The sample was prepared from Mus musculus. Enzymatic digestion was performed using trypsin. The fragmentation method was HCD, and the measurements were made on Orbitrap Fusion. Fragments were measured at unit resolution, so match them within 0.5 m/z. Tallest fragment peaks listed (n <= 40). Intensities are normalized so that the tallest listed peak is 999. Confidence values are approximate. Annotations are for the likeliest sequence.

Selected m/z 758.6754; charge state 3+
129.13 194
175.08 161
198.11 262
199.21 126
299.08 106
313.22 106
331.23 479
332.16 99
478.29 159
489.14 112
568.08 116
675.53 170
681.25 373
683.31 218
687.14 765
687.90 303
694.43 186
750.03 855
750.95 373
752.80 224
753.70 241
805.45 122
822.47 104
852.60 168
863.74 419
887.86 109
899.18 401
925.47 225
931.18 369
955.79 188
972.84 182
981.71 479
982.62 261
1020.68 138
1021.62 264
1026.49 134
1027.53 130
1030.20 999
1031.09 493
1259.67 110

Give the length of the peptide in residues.
Number of residues: 22.

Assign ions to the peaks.
y3 at 331.23; y4 at 478.29; y6 at 694.43; y7 at 822.47; y8 at 925.47; y9 at 1026.49; y16^2 at 887.86; y17^2 at 931.18; y18^2 at 981.71; y19^2 at 1030.20; y19^3 at 687.14; b4 at 313.22; b12^2 at 568.08; b14^2 at 675.53; b18^2 at 899.18; y1-H2O at 129.13; y7-NH3 at 805.45; y13-H2O^2 at 683.31; b3-H2O at 198.11; b19^2 or y18-H2O^2 at 972.84; b10 or b20^2 at 1020.68; p-H2O^3 at 752.80

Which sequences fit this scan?
1. GSAPTSSRFEGGNTCQSEFPSK (confidence 0.99)

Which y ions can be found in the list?
y3, y4, y6, y7, y8, y9, y16, y17, y18 and y19.

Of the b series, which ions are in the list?
b4, b12, b14 and b18.

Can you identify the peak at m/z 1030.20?
m/z 1030.20: y19^2, the last 19 residues (PTSSRFEGGNTCQSEFPSK), charge 2+.